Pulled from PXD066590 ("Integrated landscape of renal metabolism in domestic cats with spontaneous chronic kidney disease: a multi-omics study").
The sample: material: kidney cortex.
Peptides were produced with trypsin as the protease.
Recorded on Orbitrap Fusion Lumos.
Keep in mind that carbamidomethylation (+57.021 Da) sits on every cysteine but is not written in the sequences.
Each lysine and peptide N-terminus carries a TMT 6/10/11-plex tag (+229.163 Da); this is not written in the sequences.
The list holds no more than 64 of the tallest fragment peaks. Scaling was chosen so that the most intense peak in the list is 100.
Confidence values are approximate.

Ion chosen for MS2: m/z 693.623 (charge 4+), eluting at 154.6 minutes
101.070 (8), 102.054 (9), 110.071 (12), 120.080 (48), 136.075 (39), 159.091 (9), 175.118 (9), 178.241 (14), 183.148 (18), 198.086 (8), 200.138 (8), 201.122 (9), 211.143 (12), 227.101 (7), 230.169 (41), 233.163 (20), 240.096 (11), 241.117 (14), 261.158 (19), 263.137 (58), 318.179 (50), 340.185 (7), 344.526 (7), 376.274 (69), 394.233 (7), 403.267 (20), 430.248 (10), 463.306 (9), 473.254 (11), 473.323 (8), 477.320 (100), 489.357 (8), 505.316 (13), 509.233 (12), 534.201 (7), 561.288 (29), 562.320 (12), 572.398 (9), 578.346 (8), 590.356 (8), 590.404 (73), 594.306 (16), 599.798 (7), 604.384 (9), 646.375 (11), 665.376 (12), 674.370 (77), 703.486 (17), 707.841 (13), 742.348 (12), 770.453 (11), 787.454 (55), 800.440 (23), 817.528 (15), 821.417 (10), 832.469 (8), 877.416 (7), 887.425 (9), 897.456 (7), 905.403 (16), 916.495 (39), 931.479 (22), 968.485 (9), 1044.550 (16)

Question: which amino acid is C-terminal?
Lysine (K).

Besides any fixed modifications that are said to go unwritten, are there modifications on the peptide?
No modification to report.

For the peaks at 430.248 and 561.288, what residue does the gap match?
Peak-to-peak difference 131.040; matches methionine (M), residue mass 131.040.

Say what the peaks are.
y1 at 376.274 | y2 at 477.320 | y3 at 590.404 | y4 at 703.486 | y5 at 817.528 | b2 at 430.248 | b3 at 561.288 | b4 at 674.370 | b5 at 787.454 | b6 at 916.495 | b7 at 1044.550 | y3-H2O at 572.398 | a4 at 646.375 | immonium Q at 101.070 | immonium E at 102.054 | immonium F at 120.080 | immonium Y at 136.075 | intact tag at 230.169

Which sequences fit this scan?
AEMLIEQNTDGVNFYNILTK
Probability correct: 99%

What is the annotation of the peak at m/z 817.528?
That peak, m/z 817.528, is y5: the last 5 residues (NILTK), charge 1+.